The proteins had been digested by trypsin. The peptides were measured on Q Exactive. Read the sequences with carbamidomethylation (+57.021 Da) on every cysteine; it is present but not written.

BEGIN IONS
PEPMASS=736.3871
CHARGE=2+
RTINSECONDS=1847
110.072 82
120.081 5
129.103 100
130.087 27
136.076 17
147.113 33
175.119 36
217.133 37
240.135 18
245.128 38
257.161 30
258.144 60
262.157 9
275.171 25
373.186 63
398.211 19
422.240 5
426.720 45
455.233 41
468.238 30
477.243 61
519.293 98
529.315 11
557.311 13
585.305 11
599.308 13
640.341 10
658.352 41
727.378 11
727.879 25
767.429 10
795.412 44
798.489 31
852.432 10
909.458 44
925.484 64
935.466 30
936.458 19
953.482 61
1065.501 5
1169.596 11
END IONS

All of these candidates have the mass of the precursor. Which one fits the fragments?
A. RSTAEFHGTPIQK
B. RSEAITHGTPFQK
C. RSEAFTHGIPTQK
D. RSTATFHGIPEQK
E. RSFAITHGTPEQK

B, i.e. RSEAITHGTPFQK.

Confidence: high, 99%
Matched peaks: 129.10 (y1-H2O); 519.29 (y4); 110.07 (Imm-H); 925.48 (a9); 373.19 (b3); 953.48 (b9); 477.24 (b9++); 258.14 (y2-NH3); 426.72 (b8++); 795.41 (b7); 658.35 (b6); 245.13 (internal-PF); 217.13 (internal-PF-CO); 147.11 (y1); 468.24 (b9-H2O++); 257.16 (y2-H2O); 935.47 (b9-H2O); 130.09 (y1-NH3); 727.88 (precursor-NH3++); 275.17 (y2); 398.21 (b7++); 936.46 (b9-NH3); 599.31 (b11++); 727.38 (precursor-H2O++); 640.34 (b6-H2O); 852.43 (b8); 120.08 (Imm-F); 422.24 (y3)